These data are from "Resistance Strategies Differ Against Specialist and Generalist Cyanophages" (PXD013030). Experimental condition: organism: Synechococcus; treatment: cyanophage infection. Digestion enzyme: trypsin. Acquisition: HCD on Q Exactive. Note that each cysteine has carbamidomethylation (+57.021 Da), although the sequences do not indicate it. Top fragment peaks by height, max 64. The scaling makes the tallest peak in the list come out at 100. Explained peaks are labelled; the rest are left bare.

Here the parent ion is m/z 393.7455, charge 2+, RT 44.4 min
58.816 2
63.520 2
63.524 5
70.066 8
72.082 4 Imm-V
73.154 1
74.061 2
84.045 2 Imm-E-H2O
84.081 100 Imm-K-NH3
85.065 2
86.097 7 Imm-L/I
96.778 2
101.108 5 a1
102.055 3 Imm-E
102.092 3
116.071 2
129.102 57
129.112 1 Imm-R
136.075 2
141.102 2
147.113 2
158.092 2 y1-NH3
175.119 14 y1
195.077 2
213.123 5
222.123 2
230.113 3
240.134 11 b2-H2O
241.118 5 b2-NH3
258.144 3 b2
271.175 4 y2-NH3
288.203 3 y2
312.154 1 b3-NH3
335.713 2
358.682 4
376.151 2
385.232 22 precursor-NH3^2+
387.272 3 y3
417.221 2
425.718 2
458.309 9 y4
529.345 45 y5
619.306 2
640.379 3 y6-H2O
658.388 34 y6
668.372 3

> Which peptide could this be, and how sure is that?
KEAAVLR
Match confidence: secure, 99%

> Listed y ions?
y1, y2, y3, y4, y5 and y6.

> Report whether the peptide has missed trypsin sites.
1 altogether: after K1.

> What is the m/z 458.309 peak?
Ion y4 is the peak at m/z 458.309: the last 4 residues (AVLR), charge 1+.

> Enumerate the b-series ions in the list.
b2.